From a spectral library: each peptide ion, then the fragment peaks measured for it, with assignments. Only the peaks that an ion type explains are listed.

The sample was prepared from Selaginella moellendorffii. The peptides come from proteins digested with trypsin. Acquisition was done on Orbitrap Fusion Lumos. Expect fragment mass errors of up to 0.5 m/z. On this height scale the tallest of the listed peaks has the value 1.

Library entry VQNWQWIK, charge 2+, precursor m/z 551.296
- 956.8: 0.05 (b7+i)
- 955.9: 0.10 (b7)
- 927.6: 0.05 (a7)
- 875.7: 0.56 (y6+i)
- 874.6: 1.00 (y6)
- 761.6: 0.08 (y5+i)
- 760.6: 0.14 (y5)
- 656.7: 0.15 (b5)
- 574.4: 0.08 (y4)
- 542.2: 0.58 (precursor-18^2)
- 528.3: 0.10 (b4)
- 501.9: 0.20 (y7^2)
- 446.4: 0.10 (y3)
- 228.2: 0.09 (b2)
Chance of being right: 0.95

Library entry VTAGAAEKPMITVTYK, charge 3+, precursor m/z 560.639
- 791.3: 0.18 (y15^2)
- 740.7: 1.00 (y14^2)
- 705.2: 0.26 (y13^2)
- 641.1: 0.16 (y11^2)
- 605.6: 0.03 (y10^2)
- 477.0: 0.04 (y8^2)
- 201.3: 0.02 (b2)
Chance of being right: 0.99